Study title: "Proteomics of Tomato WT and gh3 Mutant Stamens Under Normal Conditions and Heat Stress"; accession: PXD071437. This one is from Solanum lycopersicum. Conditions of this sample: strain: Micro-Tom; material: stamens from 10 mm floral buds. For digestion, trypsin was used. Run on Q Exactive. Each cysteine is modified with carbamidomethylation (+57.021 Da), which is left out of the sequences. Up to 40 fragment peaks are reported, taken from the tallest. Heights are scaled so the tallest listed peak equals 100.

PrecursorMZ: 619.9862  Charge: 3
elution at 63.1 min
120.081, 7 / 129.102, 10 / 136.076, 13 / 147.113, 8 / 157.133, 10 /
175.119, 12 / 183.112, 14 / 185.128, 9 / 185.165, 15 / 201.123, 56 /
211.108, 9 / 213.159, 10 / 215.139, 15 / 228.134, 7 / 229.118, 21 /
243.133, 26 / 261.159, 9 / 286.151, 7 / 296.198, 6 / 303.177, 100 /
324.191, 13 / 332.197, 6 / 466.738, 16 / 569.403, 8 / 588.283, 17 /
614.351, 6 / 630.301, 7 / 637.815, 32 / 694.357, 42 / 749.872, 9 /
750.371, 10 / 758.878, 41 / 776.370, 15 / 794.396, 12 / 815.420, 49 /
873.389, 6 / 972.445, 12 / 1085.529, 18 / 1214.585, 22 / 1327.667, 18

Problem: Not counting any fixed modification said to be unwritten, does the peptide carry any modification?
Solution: The answer is no.

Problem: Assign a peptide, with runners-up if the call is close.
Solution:
#1 EVIELVQDRPFNDQR (prob. 0.99)

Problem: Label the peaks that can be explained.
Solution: 175.12 y1 +R; 303.18 y2 +Q; 776.37 y6; 466.74 y7^2 +R; 588.28 y9^2 +QD; 637.82 y10^2 +V; 694.36 y11^2 +L; 758.88 y12^2 +E; 815.42 y13^2 +I; 229.12 b2 +EV; 286.15 y2-NH3; 749.87 y12-H2O^2; 750.37 y12-NH3^2; 211.11 b2-H2O; 324.19 b3-H2O; 201.12 a2; 185.17 internal-VI-CO; 213.16 internal-VI; 215.14 internal-IE-CO; 228.13 internal-VQ; 243.13 internal-IE; 120.08 immonium F

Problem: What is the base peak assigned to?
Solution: m/z 303.177: y2, the last 2 residues (QR), charge 1+.

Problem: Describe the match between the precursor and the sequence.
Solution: The calculated m/z comes out at 619.9866, for an error of -0.7 ppm.